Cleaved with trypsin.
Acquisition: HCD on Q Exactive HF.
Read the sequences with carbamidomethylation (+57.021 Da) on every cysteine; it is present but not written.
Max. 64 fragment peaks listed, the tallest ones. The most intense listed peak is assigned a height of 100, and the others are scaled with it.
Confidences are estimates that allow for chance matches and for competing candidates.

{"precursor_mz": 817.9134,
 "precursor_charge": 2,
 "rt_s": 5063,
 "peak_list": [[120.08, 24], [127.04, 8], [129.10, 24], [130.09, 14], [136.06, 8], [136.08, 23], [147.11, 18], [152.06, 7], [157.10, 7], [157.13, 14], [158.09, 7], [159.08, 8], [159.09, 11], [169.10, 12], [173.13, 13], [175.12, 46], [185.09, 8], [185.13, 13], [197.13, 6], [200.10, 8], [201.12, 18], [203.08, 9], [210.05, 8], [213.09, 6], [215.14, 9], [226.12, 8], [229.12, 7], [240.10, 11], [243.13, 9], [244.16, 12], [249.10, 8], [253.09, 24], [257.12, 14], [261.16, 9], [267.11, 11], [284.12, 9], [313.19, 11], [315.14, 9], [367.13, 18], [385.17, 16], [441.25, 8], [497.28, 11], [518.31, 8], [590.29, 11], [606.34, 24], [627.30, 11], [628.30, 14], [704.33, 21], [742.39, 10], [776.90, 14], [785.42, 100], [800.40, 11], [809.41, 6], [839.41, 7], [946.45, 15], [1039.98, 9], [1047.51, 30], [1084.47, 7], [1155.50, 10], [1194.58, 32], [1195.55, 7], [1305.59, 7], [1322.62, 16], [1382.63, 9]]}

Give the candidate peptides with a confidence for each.
* LAQQFTELNGAASER, almost certain

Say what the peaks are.
175.12,y1
1194.58,y11
1047.51,y10
120.08,imm(F)
704.33,y7
946.45,y9
157.13,a2
185.13,b2
590.29,y6
313.19,b3
200.10,internal-GAA
158.09,y1-NH3

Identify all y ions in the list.
y1, y6, y7, y9, y10 and y11.

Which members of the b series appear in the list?
b2 and b3.